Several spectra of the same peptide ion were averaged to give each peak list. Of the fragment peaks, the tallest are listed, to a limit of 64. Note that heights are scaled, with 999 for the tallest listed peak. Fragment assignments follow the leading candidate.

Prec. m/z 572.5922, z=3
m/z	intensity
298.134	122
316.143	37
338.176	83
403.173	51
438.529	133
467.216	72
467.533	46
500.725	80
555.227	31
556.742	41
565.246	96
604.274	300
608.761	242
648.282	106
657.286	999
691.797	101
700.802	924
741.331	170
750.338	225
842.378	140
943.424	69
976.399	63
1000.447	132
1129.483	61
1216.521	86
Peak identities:
b3-H2O 298.134
b3 316.143
y2 338.176
b4 403.173
y3 467.216
y12^3 467.533
y8^2 500.725
b11^2 556.742
y9^2 565.246
y4 604.274
y10^2 608.761
y11-H2O^2 648.282
y11^2 657.286
y12-H2O^2 691.797
y12^2 700.802
y5 741.331
y13^2 750.338
y6 842.378
y7 943.424
y8 1000.447
y9 1129.483
y10 1216.521
Top hit: DTVSPSEGTTHHEYR (99%)
Modified residues: none; Elemental formula: C71H106N22O28; Calculated monoisotopic mass: 1714.7547 Da; Intensity explained: 95%; Protein: Indole-3-acetaldehyde oxidase (AO1, O23887); Residues: 499-513; Species: Zea mays

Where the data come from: Sample species: Zea mays. Ions fragmented via CID.